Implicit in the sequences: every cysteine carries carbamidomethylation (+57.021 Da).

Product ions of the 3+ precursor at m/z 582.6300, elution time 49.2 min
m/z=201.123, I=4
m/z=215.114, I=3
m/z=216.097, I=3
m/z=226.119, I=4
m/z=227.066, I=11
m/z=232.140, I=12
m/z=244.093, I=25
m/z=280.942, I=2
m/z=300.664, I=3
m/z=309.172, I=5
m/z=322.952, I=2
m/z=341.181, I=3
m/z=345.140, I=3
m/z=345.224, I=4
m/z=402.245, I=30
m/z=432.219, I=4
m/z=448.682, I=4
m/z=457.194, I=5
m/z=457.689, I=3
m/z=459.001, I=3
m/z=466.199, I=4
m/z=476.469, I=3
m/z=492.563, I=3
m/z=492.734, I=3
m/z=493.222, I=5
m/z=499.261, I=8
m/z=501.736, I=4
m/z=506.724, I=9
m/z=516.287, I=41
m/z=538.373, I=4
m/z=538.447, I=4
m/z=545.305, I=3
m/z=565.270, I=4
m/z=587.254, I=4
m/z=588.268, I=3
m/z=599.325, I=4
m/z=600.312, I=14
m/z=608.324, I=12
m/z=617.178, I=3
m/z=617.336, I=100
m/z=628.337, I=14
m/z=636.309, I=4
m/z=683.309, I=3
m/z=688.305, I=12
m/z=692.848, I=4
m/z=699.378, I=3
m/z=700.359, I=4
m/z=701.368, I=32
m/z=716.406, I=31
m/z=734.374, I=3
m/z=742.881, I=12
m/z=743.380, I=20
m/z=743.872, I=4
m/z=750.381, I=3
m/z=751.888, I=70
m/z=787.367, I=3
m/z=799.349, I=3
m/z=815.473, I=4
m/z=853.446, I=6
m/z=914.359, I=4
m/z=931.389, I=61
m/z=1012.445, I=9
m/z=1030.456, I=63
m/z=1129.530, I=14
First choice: no confident match

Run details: The sample was taken from Homo sapiens. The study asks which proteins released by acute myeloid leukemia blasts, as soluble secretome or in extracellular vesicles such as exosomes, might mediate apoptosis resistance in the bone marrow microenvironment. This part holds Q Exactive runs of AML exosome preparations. Digestion was done with trypsin. Ion dissociation was performed by HCD.